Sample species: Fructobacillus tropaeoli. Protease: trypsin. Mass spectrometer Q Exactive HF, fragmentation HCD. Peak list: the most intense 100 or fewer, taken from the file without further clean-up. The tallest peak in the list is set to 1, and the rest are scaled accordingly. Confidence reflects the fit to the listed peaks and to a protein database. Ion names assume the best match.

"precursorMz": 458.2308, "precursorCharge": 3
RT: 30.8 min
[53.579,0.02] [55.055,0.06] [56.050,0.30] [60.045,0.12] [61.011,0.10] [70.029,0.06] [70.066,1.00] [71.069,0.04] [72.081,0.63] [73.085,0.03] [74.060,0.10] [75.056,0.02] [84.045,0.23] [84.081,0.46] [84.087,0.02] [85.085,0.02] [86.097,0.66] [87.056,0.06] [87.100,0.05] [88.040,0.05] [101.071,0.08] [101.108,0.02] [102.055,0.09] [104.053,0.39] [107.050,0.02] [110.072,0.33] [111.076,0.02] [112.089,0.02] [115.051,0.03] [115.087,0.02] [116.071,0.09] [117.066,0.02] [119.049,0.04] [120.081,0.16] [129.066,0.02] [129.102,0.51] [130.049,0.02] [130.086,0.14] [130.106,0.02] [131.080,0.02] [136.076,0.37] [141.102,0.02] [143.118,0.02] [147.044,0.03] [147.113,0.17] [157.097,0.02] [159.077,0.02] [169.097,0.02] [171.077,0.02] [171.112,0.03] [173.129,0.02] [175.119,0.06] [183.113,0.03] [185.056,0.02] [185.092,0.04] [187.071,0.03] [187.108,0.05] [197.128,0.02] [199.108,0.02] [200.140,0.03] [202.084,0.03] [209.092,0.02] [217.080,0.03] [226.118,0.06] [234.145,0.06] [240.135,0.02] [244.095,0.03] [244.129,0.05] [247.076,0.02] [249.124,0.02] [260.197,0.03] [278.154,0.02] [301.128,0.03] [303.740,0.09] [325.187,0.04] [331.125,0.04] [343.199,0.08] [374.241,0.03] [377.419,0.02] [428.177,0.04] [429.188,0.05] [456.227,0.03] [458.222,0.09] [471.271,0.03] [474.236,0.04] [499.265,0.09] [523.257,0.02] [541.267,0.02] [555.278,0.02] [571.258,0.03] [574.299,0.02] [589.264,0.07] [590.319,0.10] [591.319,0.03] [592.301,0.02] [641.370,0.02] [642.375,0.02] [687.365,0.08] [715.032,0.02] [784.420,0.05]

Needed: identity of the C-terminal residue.
Residue: lysine (K).

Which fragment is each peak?
147.113 (y1), 74.060 (y1++), 260.197 (y2), 374.241 (y3), 590.319 (y5), 687.365 (y6), 784.420 (y7), 247.076 (b2), 474.236 (b4), 589.264 (b5), 129.102 (y1-H2O), 130.086 (y1-NH3), 456.227 (b4-H2O), 571.258 (b5-H2O), 157.097 (PS-CO internal), 185.092 (PS internal), 217.080 (SE internal), 244.095 (EN internal), 244.129 (DK internal), 331.125 (SEN internal), 343.199 (DKV internal), 428.177 (PSEN internal), 458.222 (DKVD internal), 60.045 (Imm-S), 70.066 (Imm-P), 72.081 (Imm-V), 84.045 (Imm-E-H2O), 84.081 (Imm-K-NH3), 86.097 (Imm-L/I), 87.056 (Imm-N), 88.040 (Imm-D), 101.108 (Imm-K), 102.055 (Imm-E), 104.053 (Imm-M), 71.069 (Imm-P iso1), 73.085 (Imm-V iso1), 85.085 (Imm-K-NH3 iso1), 87.100 (Imm-L/I iso1), 130.106 (y1-H2O iso1), 591.319 (y5 iso1)

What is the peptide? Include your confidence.
MDKVDPPSENLK
Est. probability: 99%

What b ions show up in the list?
b2, b4 and b5.

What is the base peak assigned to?
The ion Imm-P gives the peak at m/z 70.066; it corresponds to the immonium ion of proline.